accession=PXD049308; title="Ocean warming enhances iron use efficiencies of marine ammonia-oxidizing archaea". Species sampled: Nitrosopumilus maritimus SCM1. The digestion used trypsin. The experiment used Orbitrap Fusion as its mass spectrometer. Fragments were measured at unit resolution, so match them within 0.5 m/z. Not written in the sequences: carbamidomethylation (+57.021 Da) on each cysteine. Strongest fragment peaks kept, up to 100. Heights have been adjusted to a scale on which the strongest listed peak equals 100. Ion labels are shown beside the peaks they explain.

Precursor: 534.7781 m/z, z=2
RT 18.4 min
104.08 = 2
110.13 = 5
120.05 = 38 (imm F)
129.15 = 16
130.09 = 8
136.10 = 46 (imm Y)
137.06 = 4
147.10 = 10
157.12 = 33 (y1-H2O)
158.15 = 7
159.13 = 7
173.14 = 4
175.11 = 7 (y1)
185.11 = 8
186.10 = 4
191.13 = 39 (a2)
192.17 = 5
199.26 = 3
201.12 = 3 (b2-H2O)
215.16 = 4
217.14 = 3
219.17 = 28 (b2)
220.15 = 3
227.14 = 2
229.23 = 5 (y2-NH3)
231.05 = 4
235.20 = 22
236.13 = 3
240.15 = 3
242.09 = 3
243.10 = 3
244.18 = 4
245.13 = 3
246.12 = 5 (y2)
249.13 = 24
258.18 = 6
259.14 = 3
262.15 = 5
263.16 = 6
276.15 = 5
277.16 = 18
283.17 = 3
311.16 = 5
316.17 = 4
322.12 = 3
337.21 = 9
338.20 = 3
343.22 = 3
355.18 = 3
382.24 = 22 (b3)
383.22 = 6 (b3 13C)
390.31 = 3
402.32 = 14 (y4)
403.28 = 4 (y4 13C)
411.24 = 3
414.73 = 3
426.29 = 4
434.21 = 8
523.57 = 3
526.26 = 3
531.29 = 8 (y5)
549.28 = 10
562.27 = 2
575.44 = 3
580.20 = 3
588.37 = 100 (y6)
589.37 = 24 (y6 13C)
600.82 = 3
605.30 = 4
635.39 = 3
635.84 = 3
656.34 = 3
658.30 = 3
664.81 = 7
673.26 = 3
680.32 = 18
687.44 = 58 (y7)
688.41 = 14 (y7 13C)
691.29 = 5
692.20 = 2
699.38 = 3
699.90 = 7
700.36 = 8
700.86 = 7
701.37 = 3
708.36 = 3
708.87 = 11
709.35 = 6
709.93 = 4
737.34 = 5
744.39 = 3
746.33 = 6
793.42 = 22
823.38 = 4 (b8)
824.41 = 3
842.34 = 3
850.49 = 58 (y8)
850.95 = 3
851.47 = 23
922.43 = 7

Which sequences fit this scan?
AFYVGEGVAR (confident)

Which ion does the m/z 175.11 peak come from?
The ion y1 gives the peak at m/z 175.11; it corresponds to the last residue (R), charge 1+.

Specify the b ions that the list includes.
b2, b3 and b8.

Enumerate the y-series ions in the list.
y1, y2, y4, y5, y6, y7 and y8.